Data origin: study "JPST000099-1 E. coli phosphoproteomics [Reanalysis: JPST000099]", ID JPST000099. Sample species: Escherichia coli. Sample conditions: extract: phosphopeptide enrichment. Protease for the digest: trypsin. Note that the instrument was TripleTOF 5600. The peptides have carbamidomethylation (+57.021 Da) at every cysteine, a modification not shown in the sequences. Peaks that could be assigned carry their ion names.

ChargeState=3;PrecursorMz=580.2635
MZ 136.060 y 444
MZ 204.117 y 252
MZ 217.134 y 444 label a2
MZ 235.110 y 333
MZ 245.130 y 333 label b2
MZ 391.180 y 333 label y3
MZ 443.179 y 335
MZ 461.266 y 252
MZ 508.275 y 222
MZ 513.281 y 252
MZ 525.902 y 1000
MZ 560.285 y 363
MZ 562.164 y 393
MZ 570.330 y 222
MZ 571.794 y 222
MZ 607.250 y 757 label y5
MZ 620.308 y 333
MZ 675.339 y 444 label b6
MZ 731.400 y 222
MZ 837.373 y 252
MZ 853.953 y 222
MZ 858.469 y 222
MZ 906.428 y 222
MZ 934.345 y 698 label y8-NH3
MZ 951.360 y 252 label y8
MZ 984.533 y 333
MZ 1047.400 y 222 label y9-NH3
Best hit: LMDLTTLNDDDTDEK
Confidence: highly likely, 90%
Molecular formula: C70H115N17O32S; Monoisotopic mass: 1737.7615 Da; Error: +4.1 ppm; Share of listed intensity explained: 36%; Bonds covered: 5 of 14; From protein: Deoxyribose-phosphate aldolase (deoC, Q8XB36); Order not fixed by the main ion series: L1-M2, D3-T6, N8-D10, D11-T12, D13-K15